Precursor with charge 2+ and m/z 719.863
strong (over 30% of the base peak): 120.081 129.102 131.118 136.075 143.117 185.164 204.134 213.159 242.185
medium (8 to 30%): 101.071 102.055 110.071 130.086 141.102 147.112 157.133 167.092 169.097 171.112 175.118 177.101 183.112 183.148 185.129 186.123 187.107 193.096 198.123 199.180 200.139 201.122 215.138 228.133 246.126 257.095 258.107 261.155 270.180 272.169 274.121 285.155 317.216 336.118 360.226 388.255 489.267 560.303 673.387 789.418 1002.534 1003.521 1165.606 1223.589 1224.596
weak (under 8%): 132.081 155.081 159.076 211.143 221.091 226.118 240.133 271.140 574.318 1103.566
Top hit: LC[Carbamidomethyl]YDTLLAEGVK[Carbamidomethyl]
Reliability: long shot, 30%
Runners-up: LC[Carbamidomethyl]YDTLLAE[Carbamidomethyl]GVK (long shot, 20%); none of these (toss-up, 50%)
Localization is not certain.
Fragment annotation, taking the likeliest candidate:
ion	m/z
y1	204.134
y3	360.226
y4	489.267
y5	560.303
y6	673.387
y10	1165.606
b2	274.121
y1-H2O	186.123
y1-NH3	187.107
a2	246.126
immonium E	102.055
immonium Y	136.075

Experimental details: Peptides were produced with trypsin as the protease. Acquisition details: instrument Q Exactive HF, fragmentation HCD.